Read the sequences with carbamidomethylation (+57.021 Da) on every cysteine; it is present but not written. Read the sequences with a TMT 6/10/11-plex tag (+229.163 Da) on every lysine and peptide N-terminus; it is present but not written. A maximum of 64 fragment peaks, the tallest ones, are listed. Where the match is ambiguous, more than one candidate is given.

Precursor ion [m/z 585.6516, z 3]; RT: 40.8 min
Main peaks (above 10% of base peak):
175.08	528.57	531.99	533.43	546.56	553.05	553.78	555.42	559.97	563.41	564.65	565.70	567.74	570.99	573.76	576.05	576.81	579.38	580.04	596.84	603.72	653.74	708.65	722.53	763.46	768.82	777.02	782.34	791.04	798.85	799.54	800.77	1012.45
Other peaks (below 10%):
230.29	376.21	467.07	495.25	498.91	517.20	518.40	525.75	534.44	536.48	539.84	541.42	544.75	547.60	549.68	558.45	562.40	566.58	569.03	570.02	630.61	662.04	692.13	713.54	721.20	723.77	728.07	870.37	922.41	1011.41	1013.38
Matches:
1. ANQYKENHHR (prob. 0.99)
Modifications: only the fixed ones
Molecular formula: C70[13C]8H121N23[15N]2O21
Calculated mass: 1753.9378 Da
Matched intensity: 24%
Protein match: COP9 (Constitutive photomorphogenic) homolog, subunit 7b (Arabidopsis thaliana) (Predicted), isoform CRA_b (Cops7b, A6JWJ3)
Residues: 253-262
Observed mass: 1753.933 Da
Order not shown by the fragments: N2-K5
Explained peaks: 175.08 (y1+), 563.41 (y4+), 580.04 (parent-H2O+++), 596.84 (b6++), 653.74 (b7++), 662.04 (y8-H2O++), 692.13 (y5+), 713.54 (b8-H2O++), 722.53 (b8++), 728.07 (y9++), 791.04 (b9++)

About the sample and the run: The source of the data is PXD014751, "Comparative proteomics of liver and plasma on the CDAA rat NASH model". The analysed material came from Rattus norvegicus. Conditions of this sample: strain: Han Wistar (RjHan:WI); time: 12 weeks on diet; diet: CDAA and CSAA animals mixed in one TMT plex. The sample was digested using trypsin. Recorded with CID fragmentation (instrument: Orbitrap Fusion Lumos). Fragment tolerance: 0.5 m/z.